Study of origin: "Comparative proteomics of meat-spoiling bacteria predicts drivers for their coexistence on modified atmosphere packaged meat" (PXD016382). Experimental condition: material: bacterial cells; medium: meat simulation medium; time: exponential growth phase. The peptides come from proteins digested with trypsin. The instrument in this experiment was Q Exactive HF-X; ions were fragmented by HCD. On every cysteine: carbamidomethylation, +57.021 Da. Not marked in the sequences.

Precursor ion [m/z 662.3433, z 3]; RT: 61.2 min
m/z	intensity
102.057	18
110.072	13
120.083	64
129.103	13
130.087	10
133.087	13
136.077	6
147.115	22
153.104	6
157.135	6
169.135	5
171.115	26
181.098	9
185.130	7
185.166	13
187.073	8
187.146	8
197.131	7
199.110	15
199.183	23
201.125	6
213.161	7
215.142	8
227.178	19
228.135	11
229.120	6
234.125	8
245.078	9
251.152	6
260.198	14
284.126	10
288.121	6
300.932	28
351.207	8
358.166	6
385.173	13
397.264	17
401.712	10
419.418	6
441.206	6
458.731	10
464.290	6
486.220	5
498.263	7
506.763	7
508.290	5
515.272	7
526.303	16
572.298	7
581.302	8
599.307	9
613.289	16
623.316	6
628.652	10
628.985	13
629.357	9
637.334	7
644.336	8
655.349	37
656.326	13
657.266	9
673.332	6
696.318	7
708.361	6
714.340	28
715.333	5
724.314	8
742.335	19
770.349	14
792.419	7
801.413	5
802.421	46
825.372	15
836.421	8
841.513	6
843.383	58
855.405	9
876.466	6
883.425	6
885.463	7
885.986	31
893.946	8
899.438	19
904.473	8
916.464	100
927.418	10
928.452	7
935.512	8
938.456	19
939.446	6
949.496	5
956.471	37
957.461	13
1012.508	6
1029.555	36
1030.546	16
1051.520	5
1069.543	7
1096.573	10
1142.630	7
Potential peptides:
  TPGETLDELLNFEEHLK (prob. 0.98)
Calculated monoisotopic mass: 1983.9789 Da
Share of listed intensity explained: 71%
Bond coverage: 15 of 16
Source protein: HTH cro/C1-type domain-containing protein (CKN69_01030, A0A2R8A0J4)
Position in protein: 57-73
Interpreted peaks: 102.057 = immonium E | 110.072 = immonium H | 120.083 = immonium F | 129.103 = y1-H2O | 130.087 = y1-NH3 | 147.115 = y1 | 171.115 = a2 | 181.098 = b2-H2O | 187.073 = int. GE | 187.146 = int. TL-CO | 197.131 = int. TL-H2O | 199.110 = b2 | 199.183 = int. LL-CO | 201.125 = int. LD-CO | 215.142 = int. TL | 227.178 = int. LL | 228.135 = a3 | 229.120 = int. LD | 245.078 = int. DE | 251.152 = int. HL | 260.198 = y2 | 284.126 = int. PGE | 288.121 = int. GET | 358.166 = int. LDE | 385.173 = b4 | 397.264 = y3 | 401.712 = y6^2 | 458.731 = y7^2 | 486.220 = b5 | 498.263 = int. PGETL | 506.763 = y8-NH3^2 | 508.290 = y4-H2O | 515.272 = y8^2 | 526.303 = y4 | 581.302 = b6-H2O | 599.307 = b6 | 613.289 = int. PGETLD | 628.652 = y16^3 | 628.985 = y16^3 iso1 | 637.334 = y5-H2O | 655.349 = y5 | 656.326 = precursor-H2O^3 | 696.318 = b7-H2O | 714.340 = b7 | 792.419 = y13-NH3^2 | 802.421 = y6 | 825.372 = b8-H2O | 843.383 = b8 | 893.946 = y15^2 | 899.438 = y7-NH3 | 916.464 = y7 | 938.456 = b9-H2O | 956.471 = b9 | 1012.508 = y8-NH3 | 1029.555 = y8 | 1051.520 = b10-H2O | 1069.543 = b10 | 1142.630 = y9